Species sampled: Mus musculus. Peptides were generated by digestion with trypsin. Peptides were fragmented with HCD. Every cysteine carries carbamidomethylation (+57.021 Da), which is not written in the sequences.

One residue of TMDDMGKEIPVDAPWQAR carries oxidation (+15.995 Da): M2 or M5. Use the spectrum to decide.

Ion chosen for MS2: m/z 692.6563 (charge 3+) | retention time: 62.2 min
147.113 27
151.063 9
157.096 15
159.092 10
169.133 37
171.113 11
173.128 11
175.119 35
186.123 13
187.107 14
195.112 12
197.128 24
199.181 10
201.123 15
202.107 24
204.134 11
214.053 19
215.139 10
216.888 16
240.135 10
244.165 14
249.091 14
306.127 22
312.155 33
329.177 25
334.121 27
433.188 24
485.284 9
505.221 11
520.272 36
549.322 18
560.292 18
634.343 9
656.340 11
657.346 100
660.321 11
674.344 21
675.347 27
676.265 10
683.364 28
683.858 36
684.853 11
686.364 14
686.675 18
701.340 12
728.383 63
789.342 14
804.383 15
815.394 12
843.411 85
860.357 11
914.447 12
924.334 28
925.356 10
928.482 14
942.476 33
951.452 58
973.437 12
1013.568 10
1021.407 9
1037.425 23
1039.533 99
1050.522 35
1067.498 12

Placement on M2 fits b2 at 249.091 and y16++ at 914.447; placement on M5 does not. TM(+15.99)DDMGKEIPVDAPWQAR, with M2 as the site.

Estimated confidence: highly likely
Assignments: 175.119 (y1) | 560.292 (y4) | 657.346 (y5) | 329.177 (y5++) | 728.383 (y6) | 843.411 (y7) | 942.476 (y8) | 1039.533 (y9) | 520.272 (y9++) | 914.447 (y16++) | 249.091 (b2) | 924.334 (b8) | 1037.425 (b9) | 169.133 (int. PV-CO) | 186.123 (int. GK) | 197.128 (int. PV) | 312.155 (int. PVD) | 159.092 (Imm-W)